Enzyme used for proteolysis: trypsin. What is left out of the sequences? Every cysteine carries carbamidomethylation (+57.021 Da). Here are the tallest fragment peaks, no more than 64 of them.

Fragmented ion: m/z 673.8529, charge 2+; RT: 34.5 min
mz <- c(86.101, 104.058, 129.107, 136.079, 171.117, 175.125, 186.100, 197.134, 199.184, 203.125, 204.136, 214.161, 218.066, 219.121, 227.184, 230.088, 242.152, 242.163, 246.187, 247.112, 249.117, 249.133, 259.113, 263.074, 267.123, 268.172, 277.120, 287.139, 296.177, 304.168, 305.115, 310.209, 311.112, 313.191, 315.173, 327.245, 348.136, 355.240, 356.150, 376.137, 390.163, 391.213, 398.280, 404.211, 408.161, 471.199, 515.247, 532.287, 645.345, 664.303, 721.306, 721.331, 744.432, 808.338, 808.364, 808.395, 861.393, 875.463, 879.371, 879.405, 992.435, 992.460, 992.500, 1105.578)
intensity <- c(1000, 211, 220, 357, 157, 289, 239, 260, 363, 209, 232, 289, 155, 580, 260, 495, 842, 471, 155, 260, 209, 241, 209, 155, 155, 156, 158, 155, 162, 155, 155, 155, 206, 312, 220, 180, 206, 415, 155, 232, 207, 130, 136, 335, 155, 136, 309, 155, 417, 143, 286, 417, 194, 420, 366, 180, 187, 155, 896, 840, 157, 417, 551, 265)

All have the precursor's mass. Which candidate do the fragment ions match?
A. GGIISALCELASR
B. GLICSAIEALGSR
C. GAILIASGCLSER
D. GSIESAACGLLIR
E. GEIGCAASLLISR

The answer is C.

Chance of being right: 0.99
Annotated peaks:
175.125,y1
214.161,a3
242.152,b3
287.139,y2-NH3
304.168,y2
327.245,a4
355.240,b4
376.137,int(ASGC)
645.345,y12++
664.303,y5
721.331,y6
808.364,y7
861.393,y8-H2O
879.405,y8
992.500,y9
1105.578,y10